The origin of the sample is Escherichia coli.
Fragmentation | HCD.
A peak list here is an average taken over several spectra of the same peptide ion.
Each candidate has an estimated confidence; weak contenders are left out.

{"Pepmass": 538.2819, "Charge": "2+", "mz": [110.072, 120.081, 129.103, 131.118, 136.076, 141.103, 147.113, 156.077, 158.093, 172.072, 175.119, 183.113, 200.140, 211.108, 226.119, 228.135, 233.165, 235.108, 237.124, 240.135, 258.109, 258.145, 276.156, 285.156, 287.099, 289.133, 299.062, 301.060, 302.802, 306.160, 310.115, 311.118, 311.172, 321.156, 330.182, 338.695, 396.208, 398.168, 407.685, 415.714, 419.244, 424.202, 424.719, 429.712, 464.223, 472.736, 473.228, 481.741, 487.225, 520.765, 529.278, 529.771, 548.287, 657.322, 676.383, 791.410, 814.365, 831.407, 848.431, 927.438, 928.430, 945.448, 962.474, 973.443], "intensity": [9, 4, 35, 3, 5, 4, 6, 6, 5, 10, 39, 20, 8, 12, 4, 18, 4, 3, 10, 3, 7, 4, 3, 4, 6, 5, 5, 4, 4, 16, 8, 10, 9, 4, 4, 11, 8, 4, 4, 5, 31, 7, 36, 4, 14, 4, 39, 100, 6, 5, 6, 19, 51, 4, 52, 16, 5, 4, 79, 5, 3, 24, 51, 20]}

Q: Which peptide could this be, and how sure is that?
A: INGDKEIMR, 0.99

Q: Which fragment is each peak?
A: y1-17 158.093; NG internal 172.072; y1 175.119; a2 200.140; b2-17 211.108; b2 228.135; KE-18 internal 240.135; KE internal 258.145; b3 285.156; NGD internal 287.099; y2-17 289.133; y2 306.160; y5-17(2+) 330.182; y5(2+) 338.695; y6(2+) 396.208; y7-18(2+) 415.714; y3 419.244; y7(2+) 424.719; y8-18(2+) 472.736; y8-17(2+) 473.228; y8(2+) 481.741; p-18(2+) 529.278; p-17(2+) 529.771; y4 548.287; b6 657.322; y5 676.383; y6 791.410; y7-17 831.407; y7 848.431; y8-17 945.448; y8 962.474

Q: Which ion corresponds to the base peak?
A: m/z 481.741 corresponds to y8(2+), i.e. the last 8 residues (NGDKEIMR), charge 2+.